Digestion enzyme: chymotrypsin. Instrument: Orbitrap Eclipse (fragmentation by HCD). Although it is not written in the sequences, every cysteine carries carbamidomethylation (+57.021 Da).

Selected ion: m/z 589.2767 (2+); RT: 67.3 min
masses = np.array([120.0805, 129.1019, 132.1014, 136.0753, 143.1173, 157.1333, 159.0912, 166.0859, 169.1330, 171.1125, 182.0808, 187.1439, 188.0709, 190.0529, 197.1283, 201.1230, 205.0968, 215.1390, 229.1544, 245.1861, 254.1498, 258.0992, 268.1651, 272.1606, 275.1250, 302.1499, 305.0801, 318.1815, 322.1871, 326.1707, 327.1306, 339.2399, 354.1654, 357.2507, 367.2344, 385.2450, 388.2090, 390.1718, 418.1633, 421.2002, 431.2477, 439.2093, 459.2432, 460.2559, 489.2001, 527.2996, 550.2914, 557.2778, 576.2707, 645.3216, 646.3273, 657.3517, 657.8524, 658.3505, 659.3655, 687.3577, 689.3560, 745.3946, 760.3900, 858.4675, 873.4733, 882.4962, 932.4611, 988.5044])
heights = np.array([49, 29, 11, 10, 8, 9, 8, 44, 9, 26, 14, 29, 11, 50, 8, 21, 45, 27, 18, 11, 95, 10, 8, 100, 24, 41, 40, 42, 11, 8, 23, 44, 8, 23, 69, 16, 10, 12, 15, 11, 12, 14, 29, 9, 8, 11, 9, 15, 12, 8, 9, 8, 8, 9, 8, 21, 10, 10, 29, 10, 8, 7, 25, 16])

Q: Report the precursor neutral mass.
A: First m/z − 1.00728, then × 2: 1176.539 Da.

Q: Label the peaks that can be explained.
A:
- 205.10: y1
- 302.15: y2
- 439.21: y3
- 576.27: y4
- 689.36: y5
- 760.39: y6
- 873.47: y7
- 988.50: y8
- 190.05: b1
- 305.08: b2
- 418.16: b3
- 489.20: b4
- 421.20: y3-H2O
- 354.17: b3-CH4SO
- 390.17: a3
- 557.28: parent-CH4SO²⁺
- 322.19: internal AIH
- 388.21: internal IHH
- 459.24: internal AIHH
- 159.09: imm(W)

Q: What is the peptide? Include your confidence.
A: (+42.01)-M(+15.99)DIAIHHPW, confident, 99%